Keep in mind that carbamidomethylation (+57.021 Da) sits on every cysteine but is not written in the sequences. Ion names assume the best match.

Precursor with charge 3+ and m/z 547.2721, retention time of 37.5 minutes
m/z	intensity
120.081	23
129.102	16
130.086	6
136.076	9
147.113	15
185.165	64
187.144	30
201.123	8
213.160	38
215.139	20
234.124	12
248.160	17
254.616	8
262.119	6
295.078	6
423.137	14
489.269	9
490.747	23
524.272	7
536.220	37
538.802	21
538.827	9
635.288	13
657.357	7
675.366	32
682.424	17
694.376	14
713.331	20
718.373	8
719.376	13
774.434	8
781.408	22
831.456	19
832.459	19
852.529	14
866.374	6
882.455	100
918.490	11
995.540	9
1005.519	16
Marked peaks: y1-H2O at 129.102, y1-NH3 at 130.086, y1 at 147.113, y2 at 248.160, b2 at 295.078, b3 at 423.137, b4 at 536.220, b5 at 635.288, y6-H2O at 657.357, y6 at 675.366, y7 at 774.434, y8 at 831.456, y8 13C at 832.459, b8 at 866.374, y9 at 918.490, y10 at 1005.519
Best match: M[+15.9949]M[+15.9949]QLVSSGVENALTK [firm, 99%]
Modifications: oxidation on M1 and oxidation on M2
Chemical formula: C67H118N18O25S2
Calculated mass: 1638.7957 Da
Precursor error: -0.7 ppm
Matched intensity: 32%
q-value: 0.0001
Order taken from the database: E10-L13
Looks chimeric with: VLTSGIFETK/2 at m/z 547.81, with b2 at 213.160, y4 at 524.272, y6 at 694.376, y7 at 781.408, y8 at 882.455, y9 at 995.540

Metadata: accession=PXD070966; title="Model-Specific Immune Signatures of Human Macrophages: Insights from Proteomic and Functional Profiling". Origin (species): Homo sapiens. The sample: material: PBMC-derived macrophages; treatment: IFN-gamma; dose: 10 ng/mL; time: 48 h; medium: RPMI-1640 with 5% human serum and M-CSF. Digestion enzyme: trypsin. Tandem mass spectra were obtained on Orbitrap Exploris 480 by means of HCD fragmentation.